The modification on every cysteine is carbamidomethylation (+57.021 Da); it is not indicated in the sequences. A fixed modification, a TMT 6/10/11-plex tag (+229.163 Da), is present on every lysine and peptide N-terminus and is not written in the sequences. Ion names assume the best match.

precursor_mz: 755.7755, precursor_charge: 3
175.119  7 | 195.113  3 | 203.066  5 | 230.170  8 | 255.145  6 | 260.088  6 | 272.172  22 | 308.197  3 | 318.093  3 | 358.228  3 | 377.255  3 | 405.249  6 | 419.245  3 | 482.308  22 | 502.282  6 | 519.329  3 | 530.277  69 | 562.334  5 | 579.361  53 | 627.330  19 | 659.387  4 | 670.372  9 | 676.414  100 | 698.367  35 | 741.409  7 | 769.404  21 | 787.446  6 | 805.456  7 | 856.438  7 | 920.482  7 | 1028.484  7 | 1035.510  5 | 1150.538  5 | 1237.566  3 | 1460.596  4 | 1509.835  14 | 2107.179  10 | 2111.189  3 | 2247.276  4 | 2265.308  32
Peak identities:
y1 +R: 175.119
b1 +Q: 358.228
precursor: 2265.308
whole tag: 230.170
Candidate: QLLQEQESVKQAHLR - 60%
Observed mass: 2264.305 Da

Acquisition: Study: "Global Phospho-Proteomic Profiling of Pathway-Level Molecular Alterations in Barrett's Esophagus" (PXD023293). The sample analysed here came from Homo sapiens. Sample details: material: esophageal biopsy; multiplexed: Barrett's esophagus, paired adjacent normal and non-Barrett's control biopsies. The sample was digested using trypsin. The instrument used was Q Exactive HF-X. The software merged each recognised isotope cluster into one peak at charge 1.